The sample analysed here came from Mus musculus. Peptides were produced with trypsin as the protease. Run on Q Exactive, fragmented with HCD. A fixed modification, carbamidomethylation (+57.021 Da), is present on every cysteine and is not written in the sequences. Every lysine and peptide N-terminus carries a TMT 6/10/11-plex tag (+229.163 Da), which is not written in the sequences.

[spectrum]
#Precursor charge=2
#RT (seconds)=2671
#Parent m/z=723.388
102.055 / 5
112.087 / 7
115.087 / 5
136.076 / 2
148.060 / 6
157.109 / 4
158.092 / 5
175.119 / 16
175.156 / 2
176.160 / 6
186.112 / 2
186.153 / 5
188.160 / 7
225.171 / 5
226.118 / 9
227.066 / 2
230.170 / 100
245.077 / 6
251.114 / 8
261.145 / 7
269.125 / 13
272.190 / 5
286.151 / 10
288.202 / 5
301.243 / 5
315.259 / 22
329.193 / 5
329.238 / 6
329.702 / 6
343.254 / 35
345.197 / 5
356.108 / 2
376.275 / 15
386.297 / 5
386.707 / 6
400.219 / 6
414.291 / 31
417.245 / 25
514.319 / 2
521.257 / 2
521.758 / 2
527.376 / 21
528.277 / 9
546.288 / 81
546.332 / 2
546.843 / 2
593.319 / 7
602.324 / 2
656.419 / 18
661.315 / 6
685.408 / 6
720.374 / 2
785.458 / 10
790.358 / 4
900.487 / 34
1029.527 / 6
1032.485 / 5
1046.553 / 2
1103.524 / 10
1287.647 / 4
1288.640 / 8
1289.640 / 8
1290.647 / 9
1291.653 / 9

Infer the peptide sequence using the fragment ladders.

Neutral precursor mass: 1444.761 Da, from m/z 723.388 at charge 2+.

y series from the C-terminal end, starting value H2O + H+ (19.018):
y1 148.060: +129.042 = E
y2 261.145: +113.085 = L/I
y3 417.245: +156.100 = R
y4 546.288: +129.043 = E
y5 661.315: +115.027 = D
y6 790.358: +129.043 = E
y8 1032.485: +242.127 = a gap that could be E + L/I
y9 1103.524: +71.039 = A
From the last y ion to the whole peptide (MH+): 342.24 = L/I with the terminal +229.16

Reading the b ions from the N-terminus, with a proton (1.007) as the start:
b1 343.254: +342.247 = L/I with the terminal +229.16
b2 414.291: +71.037 = A
b3 527.376: +113.085 = L/I
b4 656.419: +129.043 = E
b5 785.458: +129.039 = E
b6 900.487: +115.029 = D
b7 1029.527: +129.040 = E
Subtracting water and the last b ion from MH+: 398.23 = unidentified residues

Record: peptide IALEEDERLE, matched; mass 1444.761 Da, calculated. Caveat: nothing in these steps tells L from I.

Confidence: high, 99%
Labelled peaks: 102.055 -> imm(E), 112.087 -> imm(R-NH3), 148.060 -> y1, 227.066 -> int. ED-H2O, 230.170 -> intact tag, 245.077 -> int. ED, 261.145 -> y2, 286.151 -> int. ER, 315.259 -> a1, 343.254 -> b1, 386.297 -> a2, 400.219 -> y3-NH3, 414.291 -> b2, 417.245 -> y3, 527.376 -> b3, 528.277 -> y4-H2O, 546.288 -> y4, 593.319 -> b8++, 656.419 -> b4, 661.315 -> y5, 785.458 -> b5, 790.358 -> y6, 900.487 -> b6, 1029.527 -> b7, 1032.485 -> y8, 1103.524 -> y9